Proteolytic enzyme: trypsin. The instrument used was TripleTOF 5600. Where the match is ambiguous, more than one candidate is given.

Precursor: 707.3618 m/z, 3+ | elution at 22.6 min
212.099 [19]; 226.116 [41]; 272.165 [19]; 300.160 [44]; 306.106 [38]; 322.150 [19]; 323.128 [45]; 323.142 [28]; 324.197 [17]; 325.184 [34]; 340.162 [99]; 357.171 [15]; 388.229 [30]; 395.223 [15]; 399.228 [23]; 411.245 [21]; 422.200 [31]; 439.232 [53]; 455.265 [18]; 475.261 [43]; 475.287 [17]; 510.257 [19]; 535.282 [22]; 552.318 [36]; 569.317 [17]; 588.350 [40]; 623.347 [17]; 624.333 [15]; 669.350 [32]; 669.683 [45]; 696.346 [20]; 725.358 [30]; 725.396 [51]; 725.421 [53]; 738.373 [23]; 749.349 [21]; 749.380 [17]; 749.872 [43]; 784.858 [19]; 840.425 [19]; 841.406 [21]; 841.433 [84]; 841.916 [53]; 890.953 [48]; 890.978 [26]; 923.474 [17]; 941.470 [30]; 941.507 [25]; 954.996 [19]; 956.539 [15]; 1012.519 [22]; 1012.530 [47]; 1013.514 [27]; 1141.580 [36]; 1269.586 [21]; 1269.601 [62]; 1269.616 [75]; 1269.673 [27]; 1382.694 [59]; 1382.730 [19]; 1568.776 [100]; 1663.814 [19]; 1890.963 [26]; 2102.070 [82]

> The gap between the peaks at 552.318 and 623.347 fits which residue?
Delta = 71.029; match: alanine (A) (residue mass 71.037).

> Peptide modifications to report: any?
No, there is none to report.

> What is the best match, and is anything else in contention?
#1 NPQVLADIGAEATDHLSAAAR (very high)

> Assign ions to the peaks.
1568.78 y16
340.16 b3
841.43 y17++
1269.62 y13
1382.69 y14
439.23 b4
725.40 y7
890.95 y18++
669.68 y20+++ isotope
475.26 y5
588.35 y6
552.32 b5
1141.58 y11
325.18 int PQV
669.35 y20+++
422.20 b4-NH3
941.47 y9
388.23 y4
1013.51 y10 isotope
1890.96 y19-H2O
738.37 b7
535.28 b5-NH3
1012.52 y10
212.10 b2
322.15 b3-H2O
1663.81 y17-H2O
955.00 y19++
840.43 y8
623.35 b6
749.38 y15++
923.47 y9-H2O
624.33 int PQVLAD